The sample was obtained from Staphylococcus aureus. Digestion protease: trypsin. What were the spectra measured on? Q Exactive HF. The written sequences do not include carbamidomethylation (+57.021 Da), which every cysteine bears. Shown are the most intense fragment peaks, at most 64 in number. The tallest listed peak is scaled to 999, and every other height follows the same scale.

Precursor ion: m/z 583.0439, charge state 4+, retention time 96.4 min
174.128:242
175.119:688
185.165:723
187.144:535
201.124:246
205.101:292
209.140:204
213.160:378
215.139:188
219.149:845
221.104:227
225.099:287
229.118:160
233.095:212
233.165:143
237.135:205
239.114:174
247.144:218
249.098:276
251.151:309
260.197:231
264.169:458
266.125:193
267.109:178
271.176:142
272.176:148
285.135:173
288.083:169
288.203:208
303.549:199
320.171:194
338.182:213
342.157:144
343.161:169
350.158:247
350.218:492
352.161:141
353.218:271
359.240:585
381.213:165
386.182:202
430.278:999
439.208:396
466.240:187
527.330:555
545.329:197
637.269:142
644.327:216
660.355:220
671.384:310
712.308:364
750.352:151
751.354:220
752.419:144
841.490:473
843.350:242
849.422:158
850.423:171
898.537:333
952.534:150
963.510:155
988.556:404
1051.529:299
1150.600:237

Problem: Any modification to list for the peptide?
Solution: None to report.

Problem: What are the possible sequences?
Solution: ISHQMDMLFTHFGISGPAALR
Conf.: 99%

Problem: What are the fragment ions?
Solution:
175.119 → y1
201.124 → b2
264.169 → y5 2+
271.176 → y2-NH3
288.203 → y2
320.171 → b3-H2O
338.182 → b3
342.157 → int(HFG)
353.218 → int(PAAL)
359.240 → y3
386.182 → int(FTH)
430.278 → y4
466.240 → b4
527.330 → y5
671.384 → y7
712.308 → b6
841.490 → y9
843.350 → b7
988.556 → y10
Further peaks fit a co-eluting peptide: FVVIHVDYIDGDILK, charge 3, m/z 582.65; its peaks: b2 247.144, y2 260.197, y5 545.329, y6 660.355, y9 1051.529, y10 1150.600